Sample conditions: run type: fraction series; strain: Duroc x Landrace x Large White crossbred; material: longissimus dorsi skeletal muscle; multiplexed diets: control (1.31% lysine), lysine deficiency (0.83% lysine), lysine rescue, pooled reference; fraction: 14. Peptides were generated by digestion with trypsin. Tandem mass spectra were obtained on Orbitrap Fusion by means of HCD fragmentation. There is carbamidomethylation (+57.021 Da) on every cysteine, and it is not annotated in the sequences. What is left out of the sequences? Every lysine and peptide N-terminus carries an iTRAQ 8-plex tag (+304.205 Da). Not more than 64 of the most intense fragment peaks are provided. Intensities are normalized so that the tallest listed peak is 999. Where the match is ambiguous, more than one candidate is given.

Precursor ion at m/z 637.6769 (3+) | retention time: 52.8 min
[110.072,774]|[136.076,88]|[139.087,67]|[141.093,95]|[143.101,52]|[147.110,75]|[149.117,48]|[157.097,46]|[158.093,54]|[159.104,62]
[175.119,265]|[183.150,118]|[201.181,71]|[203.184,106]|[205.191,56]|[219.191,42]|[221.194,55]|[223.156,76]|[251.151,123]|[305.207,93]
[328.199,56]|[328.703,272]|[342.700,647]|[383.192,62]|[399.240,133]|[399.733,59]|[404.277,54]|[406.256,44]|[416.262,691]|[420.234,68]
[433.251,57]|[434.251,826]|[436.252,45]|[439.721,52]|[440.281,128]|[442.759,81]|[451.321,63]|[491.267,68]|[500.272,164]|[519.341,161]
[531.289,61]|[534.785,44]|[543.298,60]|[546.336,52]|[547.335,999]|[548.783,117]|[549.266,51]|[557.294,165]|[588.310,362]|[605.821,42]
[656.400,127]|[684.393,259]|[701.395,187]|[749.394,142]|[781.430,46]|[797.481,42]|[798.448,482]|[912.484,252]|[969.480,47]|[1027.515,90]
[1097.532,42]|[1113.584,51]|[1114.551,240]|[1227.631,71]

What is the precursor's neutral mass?
Evaluating 3 × (m/z − 1.00728) gives 1910.009 Da.

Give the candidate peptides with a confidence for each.
ELHLSDNPLGDAGLR (confident)

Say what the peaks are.
547.335  b2+
434.251  b1+
110.072  imm. H
416.262  y4+
342.700  b3++
798.448  y8+
588.310  y6+
175.119  y1+
684.393  b3+
912.484  y9+
1114.551  y11+
701.395  y7+
557.294  b7++
500.272  b6++
519.341  a2+
399.240  b4++
656.400  a3+
251.151  int(LH)
548.783  b7-NH3++
1027.515  y10+
442.759  b5++
223.156  int(LH-CO)
1227.631  y12+
491.267  b6-H2O++
383.192  int(PLGD)
531.289  y5+
399.733  y8++
328.199  y3-NH3+
158.093  y1-NH3+
549.266  y11-NH3++
1113.584  b7+
781.430  y8-NH3+
406.256  a1+
605.821  b8++
797.481  b4+
1097.532  y11-NH3+

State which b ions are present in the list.
b1, b2, b3, b4, b5, b6, b7 and b8.

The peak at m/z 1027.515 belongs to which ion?
m/z 1027.515 is assigned as y10+, that is, the last 10 residues (DNPLGDAGLR), charge 1+.

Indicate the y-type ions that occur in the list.
y1, y4, y5, y6, y7, y8, y9, y10, y11 and y12.